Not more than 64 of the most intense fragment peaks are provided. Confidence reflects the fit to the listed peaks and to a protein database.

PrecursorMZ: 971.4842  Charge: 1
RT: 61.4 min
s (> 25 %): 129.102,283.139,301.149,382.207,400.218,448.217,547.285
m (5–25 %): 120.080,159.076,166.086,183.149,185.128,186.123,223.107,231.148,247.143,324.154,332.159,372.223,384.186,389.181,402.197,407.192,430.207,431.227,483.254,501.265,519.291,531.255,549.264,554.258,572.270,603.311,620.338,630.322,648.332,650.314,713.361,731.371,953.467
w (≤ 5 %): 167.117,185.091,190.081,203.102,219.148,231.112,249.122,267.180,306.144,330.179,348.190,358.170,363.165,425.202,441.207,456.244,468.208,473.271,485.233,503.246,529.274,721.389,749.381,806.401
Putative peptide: DGKVFTTGF (99%)
Modified residues: none; Chemical formula: C45H66N10O14; Calculated monoisotopic mass: 970.4760 Da; Intensity explained: 59%; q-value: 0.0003; Protein match: Coronin-1B (CORO1B, Q9BR76); Location: 231-239; Stretches of unproven order: D1-K3
Peak annotations:
120.080 → immonium F
159.076 → internal TG
166.086 → y1
185.091 → internal TT-H2O
186.123 → internal GK
203.102 → internal TT
219.148 → internal VF-CO
223.107 → y2
231.112 → internal FT-H2O
247.143 → internal VF
249.122 → internal FT
301.149 → b3
306.144 → y3-H2O
324.154 → y3
330.179 → internal VFT-H2O
348.190 → internal VFT
372.223 → a4
382.207 → b4-H2O
400.218 → b4
407.192 → y4-H2O
425.202 → y4
519.291 → a5
529.274 → b5-H2O
547.285 → b5
554.258 → y5-H2O
572.270 → y5
620.338 → a6
630.322 → b6-H2O
648.332 → b6
721.389 → a7
731.371 → b7-H2O
749.381 → b7
806.401 → b8
953.467 → parent-H2O

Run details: Sample details: organism: Homo sapiens infected with Mycobacterium bovis BCG; strain: THP-1; material: macrophage-like cells (PMA-differentiated); treatment: infection with BCG-GFP; extract: HLA class I-bound peptides (W6/32 immunoprecipitation); fraction: pooled odd HPLC fractions. Protease digestion: not performed. For these measurements the instrument was Orbitrap Fusion Lumos.